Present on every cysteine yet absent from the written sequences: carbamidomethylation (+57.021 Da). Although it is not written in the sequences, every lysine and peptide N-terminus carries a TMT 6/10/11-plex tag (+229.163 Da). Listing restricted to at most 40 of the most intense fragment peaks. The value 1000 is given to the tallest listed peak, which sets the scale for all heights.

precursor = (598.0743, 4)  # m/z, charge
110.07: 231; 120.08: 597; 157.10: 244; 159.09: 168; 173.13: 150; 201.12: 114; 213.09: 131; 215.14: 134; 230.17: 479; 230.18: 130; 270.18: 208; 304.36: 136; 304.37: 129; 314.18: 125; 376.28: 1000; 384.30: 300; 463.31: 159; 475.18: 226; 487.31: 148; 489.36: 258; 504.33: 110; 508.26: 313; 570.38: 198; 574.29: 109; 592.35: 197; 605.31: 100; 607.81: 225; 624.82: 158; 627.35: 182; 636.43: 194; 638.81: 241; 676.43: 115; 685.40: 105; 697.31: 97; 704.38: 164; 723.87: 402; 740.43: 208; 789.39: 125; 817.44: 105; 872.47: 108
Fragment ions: 110.07 = immonium H; 120.08 = immonium F; 230.17 = cleaved tag; 314.18 = b3^2; 376.28 = y1; 463.31 = y2; 475.18 = internal PDFD; 592.35 = y3; 607.81 = b8^2; 627.35 = b3; 676.43 = b4-CH4SO; 740.43 = b4
Interpretation: HLM(+15.99)LPDFDLLEDIESK
Conf.: highly likely, 90%
Close rivals: none
Modified residues: oxidation on M3
Molecular formula: C102[13C]8H175N21[15N]2O33S
Theoretical neutral mass: 2388.2652 Da
Share of listed intensity explained: 44%
Backbone bonds with an ion: 6 of 15
Protein's organism: Homo sapiens

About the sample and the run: The sample was prepared from Homo sapiens. Conditions of this sample: run type: fraction series; material: cells; fraction: 4. Protease for the digest: trypsin. The measurements used Q Exactive HF as the mass spectrometer and HCD for fragmentation.